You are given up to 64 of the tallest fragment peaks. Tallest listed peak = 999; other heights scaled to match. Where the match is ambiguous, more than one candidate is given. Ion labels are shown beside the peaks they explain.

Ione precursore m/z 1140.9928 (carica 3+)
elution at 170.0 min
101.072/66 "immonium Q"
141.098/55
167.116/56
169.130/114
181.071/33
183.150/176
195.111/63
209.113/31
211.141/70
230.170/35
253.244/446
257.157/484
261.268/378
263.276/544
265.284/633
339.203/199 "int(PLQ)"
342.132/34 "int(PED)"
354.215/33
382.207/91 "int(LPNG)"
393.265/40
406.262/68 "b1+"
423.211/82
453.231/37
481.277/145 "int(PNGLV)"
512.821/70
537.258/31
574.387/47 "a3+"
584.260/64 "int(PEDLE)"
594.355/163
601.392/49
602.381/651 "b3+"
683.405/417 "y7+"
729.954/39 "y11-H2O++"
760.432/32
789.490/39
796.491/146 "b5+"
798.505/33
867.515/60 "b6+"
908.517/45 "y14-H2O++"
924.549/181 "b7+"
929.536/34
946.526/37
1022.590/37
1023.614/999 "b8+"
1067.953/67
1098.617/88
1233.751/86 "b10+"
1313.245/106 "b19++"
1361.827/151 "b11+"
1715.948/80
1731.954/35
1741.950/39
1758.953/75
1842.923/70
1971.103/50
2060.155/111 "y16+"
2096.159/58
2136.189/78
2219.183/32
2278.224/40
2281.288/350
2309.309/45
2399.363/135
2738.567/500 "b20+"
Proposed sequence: [+304.2071]-TPVPPAGVPLQPEDLEFTK[+304.2071]LPNGLVIA
Assignment confidence: high
Modified residues: a TMTpro tag on the N-terminus and a TMTpro tag on K19; Chemical formula: C147[13C]14H260N32[15N]4O44; Calculated mass: 3419.9565 Da; Cleavages seen: 10 of 26; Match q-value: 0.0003; Order taken from the database: P2-V3, P9-L10, P12-K19, P21-A27

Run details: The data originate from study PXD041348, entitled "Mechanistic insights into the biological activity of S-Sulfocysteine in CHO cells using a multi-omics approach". Derived from Cricetulus griseus. Experimental condition: run type: fraction series; strain: CHO-K1 GS; material: cells; extract: tryptic peptides, high pH reversed-phase fraction; fraction: fraction 3. The enzyme used for digestion was trypsin. The spectra were recorded on timsTOF Pro.